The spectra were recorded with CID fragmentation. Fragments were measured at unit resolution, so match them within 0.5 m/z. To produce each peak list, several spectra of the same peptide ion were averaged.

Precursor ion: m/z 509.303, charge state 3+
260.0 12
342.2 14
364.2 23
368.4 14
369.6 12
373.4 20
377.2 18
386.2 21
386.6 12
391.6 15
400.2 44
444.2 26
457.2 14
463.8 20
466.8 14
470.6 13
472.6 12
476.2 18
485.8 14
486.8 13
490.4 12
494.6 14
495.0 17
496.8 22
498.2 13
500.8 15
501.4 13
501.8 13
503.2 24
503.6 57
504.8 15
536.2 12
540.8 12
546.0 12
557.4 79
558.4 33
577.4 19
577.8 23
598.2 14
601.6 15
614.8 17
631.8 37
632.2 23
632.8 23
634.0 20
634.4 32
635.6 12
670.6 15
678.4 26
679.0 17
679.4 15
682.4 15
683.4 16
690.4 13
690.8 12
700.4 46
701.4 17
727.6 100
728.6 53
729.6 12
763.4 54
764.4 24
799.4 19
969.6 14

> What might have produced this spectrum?
VANTAADGVGIIALLK (99%)

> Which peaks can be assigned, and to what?
y3+ (373.4); b4+ (386.2); b9++ (400.2); y4+ (444.2); b5+ (457.2); prec-H2O+++ (503.6); y5+ (557.4); y5+ isotope (558.4); b13++ (577.4); y6+ (670.6); y14++ (678.4); b15++ (690.4); b8+ (700.4); b8+ isotope (701.4); y7+ (727.6); y7+ isotope (728.6); b9+ (799.4); b11+ (969.6)

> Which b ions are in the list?
b4, b5, b8, b9, b11, b13 and b15.

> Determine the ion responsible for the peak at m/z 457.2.
m/z 457.2 is assigned as b5+, that is, the first 5 residues (VANTA), charge 1+.

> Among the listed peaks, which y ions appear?
y3, y4, y5, y6, y7 and y14.